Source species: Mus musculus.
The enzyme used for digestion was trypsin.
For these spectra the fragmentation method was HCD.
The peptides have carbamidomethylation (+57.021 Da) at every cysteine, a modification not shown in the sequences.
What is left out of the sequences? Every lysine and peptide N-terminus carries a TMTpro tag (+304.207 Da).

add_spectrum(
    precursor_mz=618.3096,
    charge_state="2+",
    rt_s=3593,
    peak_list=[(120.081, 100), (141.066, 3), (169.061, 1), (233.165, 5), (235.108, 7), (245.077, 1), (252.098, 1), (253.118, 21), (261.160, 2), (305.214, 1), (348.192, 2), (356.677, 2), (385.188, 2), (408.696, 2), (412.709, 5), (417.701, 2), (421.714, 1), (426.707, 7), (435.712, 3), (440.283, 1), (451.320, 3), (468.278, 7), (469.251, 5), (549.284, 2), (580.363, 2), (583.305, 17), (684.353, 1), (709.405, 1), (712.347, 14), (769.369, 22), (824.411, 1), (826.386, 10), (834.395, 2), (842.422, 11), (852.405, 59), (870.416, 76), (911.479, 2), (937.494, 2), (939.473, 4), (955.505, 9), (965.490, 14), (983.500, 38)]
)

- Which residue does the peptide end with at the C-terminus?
  Serine (S)

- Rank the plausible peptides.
  - YDEGTLFS, probability 0.99

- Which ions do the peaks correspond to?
  y2	253.118
b1	468.278
b2	583.305
b3	712.347
b4	769.369
b5	870.416
b6	983.500
y2-H2O	235.108
y3-H2O	348.192
b5-H2O	852.405
b6-H2O	965.490
a1	440.283
a3	684.353
a5	842.422
a6	955.505
internal LF-CO	233.165
internal DE	245.077
internal LF	261.160
imm. F	120.081
cleaved tag	305.214